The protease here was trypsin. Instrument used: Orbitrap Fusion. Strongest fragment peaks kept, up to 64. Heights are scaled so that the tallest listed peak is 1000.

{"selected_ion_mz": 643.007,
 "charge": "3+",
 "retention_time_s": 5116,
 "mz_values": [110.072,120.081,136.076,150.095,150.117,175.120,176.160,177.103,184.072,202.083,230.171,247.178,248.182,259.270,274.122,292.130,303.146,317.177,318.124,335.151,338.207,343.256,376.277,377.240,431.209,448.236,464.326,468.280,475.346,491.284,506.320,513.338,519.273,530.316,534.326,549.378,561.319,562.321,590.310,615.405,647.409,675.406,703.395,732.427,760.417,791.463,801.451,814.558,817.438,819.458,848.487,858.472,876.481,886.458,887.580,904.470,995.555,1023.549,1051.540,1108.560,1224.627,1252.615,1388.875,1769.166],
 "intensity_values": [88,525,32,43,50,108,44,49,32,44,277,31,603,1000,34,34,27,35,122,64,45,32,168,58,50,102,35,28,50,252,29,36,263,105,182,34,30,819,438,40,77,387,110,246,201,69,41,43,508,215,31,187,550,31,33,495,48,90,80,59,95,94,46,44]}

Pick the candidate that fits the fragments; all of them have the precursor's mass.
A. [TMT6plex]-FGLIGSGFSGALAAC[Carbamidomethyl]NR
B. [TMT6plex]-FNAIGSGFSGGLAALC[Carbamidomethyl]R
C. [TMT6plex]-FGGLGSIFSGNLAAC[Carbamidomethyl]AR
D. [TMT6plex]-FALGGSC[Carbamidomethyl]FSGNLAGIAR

It is B, [TMT6plex]-FNAIGSGFSGGLAALC[Carbamidomethyl]R. Per candidate, the matched b and y ions number 2 for A, 21 for B, 4 for C and 5 for D.

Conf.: confident, 99%
Peak labels: 120.081 -> Imm-F, 175.120 -> y1, 184.072 -> GSG-H2O internal, 202.083 -> GSG internal, 230.171 -> whole tag, 274.122 -> LC[Carbamidomethyl] internal, 292.130 -> SGF internal, 318.124 -> y2-NH3, 335.151 -> y2, 377.240 -> b1, 431.209 -> y3-NH3, 448.236 -> y3, 491.284 -> b2, 519.273 -> y4, 534.326 -> a3, 562.321 -> b3, 590.310 -> y5, 647.409 -> a4, 675.406 -> b4, 703.395 -> y6, 732.427 -> b5, 760.417 -> y7, 791.463 -> a6, 801.451 -> b6-H2O, 817.438 -> y8, 819.458 -> b6, 848.487 -> a7, 858.472 -> b7-H2O, 876.481 -> b7, 886.458 -> y9-H2O, 904.470 -> y9, 995.555 -> a8, 1023.549 -> b8, 1051.540 -> y10, 1108.560 -> y11, 1224.627 -> b11, 1252.615 -> y13